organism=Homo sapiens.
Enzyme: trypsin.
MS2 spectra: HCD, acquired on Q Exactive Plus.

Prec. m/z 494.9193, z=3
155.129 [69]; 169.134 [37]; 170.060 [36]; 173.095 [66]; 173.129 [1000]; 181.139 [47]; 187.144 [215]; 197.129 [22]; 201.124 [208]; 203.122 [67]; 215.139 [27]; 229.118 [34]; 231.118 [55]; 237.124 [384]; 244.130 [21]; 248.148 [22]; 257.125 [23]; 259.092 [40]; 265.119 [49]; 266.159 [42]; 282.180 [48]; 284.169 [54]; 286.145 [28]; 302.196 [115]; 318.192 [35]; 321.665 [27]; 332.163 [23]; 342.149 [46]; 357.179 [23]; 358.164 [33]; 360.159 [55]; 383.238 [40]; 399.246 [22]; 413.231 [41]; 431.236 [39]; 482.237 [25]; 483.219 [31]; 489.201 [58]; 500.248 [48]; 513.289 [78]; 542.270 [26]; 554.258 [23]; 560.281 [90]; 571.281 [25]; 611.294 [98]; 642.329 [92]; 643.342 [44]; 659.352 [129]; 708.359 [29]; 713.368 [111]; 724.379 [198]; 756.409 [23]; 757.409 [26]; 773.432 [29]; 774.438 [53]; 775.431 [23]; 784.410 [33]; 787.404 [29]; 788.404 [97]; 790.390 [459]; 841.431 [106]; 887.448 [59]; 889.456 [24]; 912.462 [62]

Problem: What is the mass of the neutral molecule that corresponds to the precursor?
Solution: Take the m/z, subtract 1.00728, multiply what remains by 3, and you get 1481.736 Da.

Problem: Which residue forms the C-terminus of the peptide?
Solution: The residue is arginine (R).

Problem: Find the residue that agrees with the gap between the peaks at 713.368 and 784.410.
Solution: The distance between the peaks is 71.042, which fits the residue mass of alanine (A), 71.037.

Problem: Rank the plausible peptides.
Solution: TAAANAAAGAAENAFR[Label:13C(6)] (confident)

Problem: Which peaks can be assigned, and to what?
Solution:
173.095  b2
181.139  y1
244.130  b3
321.665  y5(2+)
399.246  y3
482.237  b6-H2O
483.219  b6-NH3
500.248  b6
513.289  y4
554.258  b7-NH3
571.281  b7
642.329  b8
713.368  y6
784.410  y7
841.431  b11
912.462  y9

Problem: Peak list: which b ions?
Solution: b2, b3, b6, b7, b8 and b11.